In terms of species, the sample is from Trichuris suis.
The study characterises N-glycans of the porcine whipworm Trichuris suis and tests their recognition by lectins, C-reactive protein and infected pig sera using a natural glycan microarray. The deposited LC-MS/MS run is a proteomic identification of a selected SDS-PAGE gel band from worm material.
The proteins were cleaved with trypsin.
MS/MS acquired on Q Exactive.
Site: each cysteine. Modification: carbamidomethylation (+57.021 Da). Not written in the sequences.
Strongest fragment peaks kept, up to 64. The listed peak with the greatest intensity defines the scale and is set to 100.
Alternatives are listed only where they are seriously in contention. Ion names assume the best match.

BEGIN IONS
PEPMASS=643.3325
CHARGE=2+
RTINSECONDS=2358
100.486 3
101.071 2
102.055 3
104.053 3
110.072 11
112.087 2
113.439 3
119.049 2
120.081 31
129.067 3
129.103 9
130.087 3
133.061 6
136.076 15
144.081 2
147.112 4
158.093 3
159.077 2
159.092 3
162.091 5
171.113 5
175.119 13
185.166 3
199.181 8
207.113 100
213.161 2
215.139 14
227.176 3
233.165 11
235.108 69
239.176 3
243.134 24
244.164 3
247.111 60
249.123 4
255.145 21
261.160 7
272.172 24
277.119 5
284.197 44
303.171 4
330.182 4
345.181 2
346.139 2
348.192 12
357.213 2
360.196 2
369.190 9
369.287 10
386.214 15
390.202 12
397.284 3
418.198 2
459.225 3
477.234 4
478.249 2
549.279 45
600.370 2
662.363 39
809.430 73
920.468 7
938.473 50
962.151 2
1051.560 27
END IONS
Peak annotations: 175.119 -> y1 +R | 272.172 -> y2 +P | 386.214 -> y3 +N | 549.279 -> y4 +Y | 662.363 -> y5 +L | 809.430 -> y6 +F | 938.473 -> y7 +E | 1051.560 -> y8 +L | 235.108 -> b2 +SF | 348.192 -> b3 +L | 477.234 -> b4 +E | 158.093 -> y1-17 | 255.145 -> y2-17 | 369.190 -> y3-17 | 920.468 -> y7-18 | 330.182 -> b3-18 | 459.225 -> b4-18 | 207.113 -> a2 | 215.139 -> int(LE-28) | 233.165 -> int(FL-28) | 243.134 -> int(LE) | 249.123 -> int(EF-28) | 261.160 -> int(FL) | 277.119 -> int(EF) | 390.202 -> int(FLE) | 102.055 -> E immonium | 112.087 -> R-17 immonium | 120.081 -> F immonium | 136.076 -> Y immonium
Top candidate: SFLEFLYNPR, confident
PTMs: none | Calculated monoisotopic mass: 1284.6503 Da | Precursor mass error: +0.1 ppm | Bonds covered: 8 of 9 | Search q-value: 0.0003 | Residues whose order the peaks leave open: S1-F2